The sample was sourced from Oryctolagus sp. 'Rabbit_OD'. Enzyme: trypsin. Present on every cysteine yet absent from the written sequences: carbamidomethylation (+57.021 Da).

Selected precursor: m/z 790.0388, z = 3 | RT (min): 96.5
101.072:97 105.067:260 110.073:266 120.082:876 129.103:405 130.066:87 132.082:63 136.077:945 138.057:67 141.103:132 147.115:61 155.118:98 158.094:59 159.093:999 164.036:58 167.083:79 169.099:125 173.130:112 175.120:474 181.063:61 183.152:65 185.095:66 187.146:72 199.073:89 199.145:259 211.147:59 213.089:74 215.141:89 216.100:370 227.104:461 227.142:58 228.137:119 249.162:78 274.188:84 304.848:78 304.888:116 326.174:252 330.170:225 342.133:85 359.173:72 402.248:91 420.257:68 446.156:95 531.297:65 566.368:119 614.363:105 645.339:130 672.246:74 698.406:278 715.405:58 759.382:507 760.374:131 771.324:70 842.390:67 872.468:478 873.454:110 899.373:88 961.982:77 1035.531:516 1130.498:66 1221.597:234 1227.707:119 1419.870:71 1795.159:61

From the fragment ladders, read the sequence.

Precursor m/z = 790.0388, charge = 3+, neutral mass = 2367.095 Da.

y fragments, read from the C-terminus, starting with one water and one proton (19.018):
y1 175.120: +156.102 = R
y2 274.188: +99.068 = V
y3 402.248: +128.060 = Q
y4 531.297: +129.049 = E
y5 645.339: +114.042 = N
y6 759.382: +114.043 = N
y7 872.468: +113.086 = L/I
y8 1035.531: +163.063 = Y
y9 1221.597: +186.066 = W
From the last y ion to the whole peptide (MH+): 1146.50 = a gap, not read here

From the N-terminus, the b series, with one proton (1.007) as its origin:
b2 216.100: +215.093 = a gap, perhaps N + T, or Q + S
b4 446.156: +230.056 = a gap consistent with D + D
b6 672.246: +226.090 = a gap, perhaps E + P
b7 771.324: +99.078 = V
b8 899.373: +128.049 = Q

The complement of y 1221.597 lies 248.14 from b 899.373: a gap, not read here

Putting the steps together: (215.093 Da)(230.056 Da)(226.090 Da)VQ(248.14 Da)WYLNNEQVR. This is not a full sequence. I and L are not distinguished.

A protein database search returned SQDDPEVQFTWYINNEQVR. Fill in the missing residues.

SQ weighs 215.091, for the gap of 215.093.
DD weighs 230.054, for the gap of 230.056.
PE weighs 226.095, for the gap of 226.090.
FT weighs 248.116, for the gap of 248.14.
The whole peptide comes to 2367.077 Da, against 2367.095 measured.

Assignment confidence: 99%
What each peak is: 101.072 (imm(Q)); 120.082 (imm(F)); 136.077 (imm(Y)); 158.094 (y1-NH3); 159.093 (imm(W)); 175.120 (y1); 185.095 (int. DP-CO); 199.073 (b2-NH3); 213.089 (int. DP); 216.100 (b2); 227.104 (int. PE); 228.137 (int. VQ); 274.188 (y2); 326.174 (int. PEV); 342.133 (int. DPE); 402.248 (y3); 446.156 (b4); 531.297 (y4); 645.339 (y5); 672.246 (b6); 759.382 (y6); 771.324 (b7); 872.468 (y7); 899.373 (b8); 961.982 (y15++); 1035.531 (y8); 1221.597 (y9)